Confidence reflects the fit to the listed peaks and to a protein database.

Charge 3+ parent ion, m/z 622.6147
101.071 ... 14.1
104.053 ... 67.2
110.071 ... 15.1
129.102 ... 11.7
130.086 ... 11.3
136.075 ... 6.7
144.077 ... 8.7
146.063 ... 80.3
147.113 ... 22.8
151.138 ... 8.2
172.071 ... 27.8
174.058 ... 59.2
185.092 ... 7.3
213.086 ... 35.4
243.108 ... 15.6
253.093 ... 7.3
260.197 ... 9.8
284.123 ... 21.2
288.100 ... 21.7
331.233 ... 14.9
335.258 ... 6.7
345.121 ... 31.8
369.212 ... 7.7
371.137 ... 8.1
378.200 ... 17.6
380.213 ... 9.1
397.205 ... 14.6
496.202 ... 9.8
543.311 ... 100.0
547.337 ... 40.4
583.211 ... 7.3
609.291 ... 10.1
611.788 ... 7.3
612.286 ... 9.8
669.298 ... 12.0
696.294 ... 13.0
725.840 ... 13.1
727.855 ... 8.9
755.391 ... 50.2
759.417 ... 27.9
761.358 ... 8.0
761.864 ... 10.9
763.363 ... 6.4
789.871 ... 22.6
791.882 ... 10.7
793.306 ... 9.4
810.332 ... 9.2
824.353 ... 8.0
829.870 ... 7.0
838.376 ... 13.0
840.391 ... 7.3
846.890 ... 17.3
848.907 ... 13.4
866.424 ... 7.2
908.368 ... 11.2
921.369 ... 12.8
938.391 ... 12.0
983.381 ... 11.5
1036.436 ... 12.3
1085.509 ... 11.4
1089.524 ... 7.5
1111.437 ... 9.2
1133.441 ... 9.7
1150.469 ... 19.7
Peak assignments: imm. Q = 101.071, imm. M = 104.053, imm. H = 110.071, y1-H2O = 129.102, y1-NH3 = 130.086, internal-NG-CO = 144.077, a1 = 146.063, y1 = 147.113, internal-NG = 172.071, b1 = 174.058, internal-PD-CO = 185.092, internal-PD = 213.086, internal-NGA = 243.108, internal-DH = 253.093, y2 = 260.197, internal-PDA = 284.123, b2 = 288.100, y3 = 331.233, b3 = 345.121, y7++ = 378.200, internal-PDAI = 397.205, internal-PDPDA = 496.202, y5 = 543.311, y11++ = 611.788, y11++ isotope = 612.286, y12++ = 669.298, y13++ = 725.840, y7 = 755.391, y14++ = 761.358, y14++ isotope = 761.864, y15++ = 789.871, y16-NH3++ = 838.376, y16++ = 846.890, y8-NH3 = 866.424, b9 = 983.381, y10 = 1085.509, b10 = 1111.437
Leading candidate: (+42.01)-MNGALDHSDQPDPDAIK
Match confidence: 0.99
Mods: acetylation on the N-terminus; Formula: C77H120N22O30S; Precursor mass error: -2.1 ppm; Matched intensity: 73%; Bond coverage: 13 of 16; Source protein: CUGBP Elav-like family member 2 (CELF2, O95319); Protein positions: 25-41; Protein's organism: Homo sapiens; Order not shown by the fragments: S8-D9, P11-D12, P13-D14

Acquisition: The sample is from Homo sapiens. Sample conditions: extract: whole proteome; method: triplex SILAC (light/medium/heavy), basic reversed-phase fractionation, Q Exactive; silac mix: light lenalidomide 1 uM, medium lenalidomide 10 uM, heavy DMSO; fraction: 11. The sample was digested using trypsin. Fragmentation by HCD.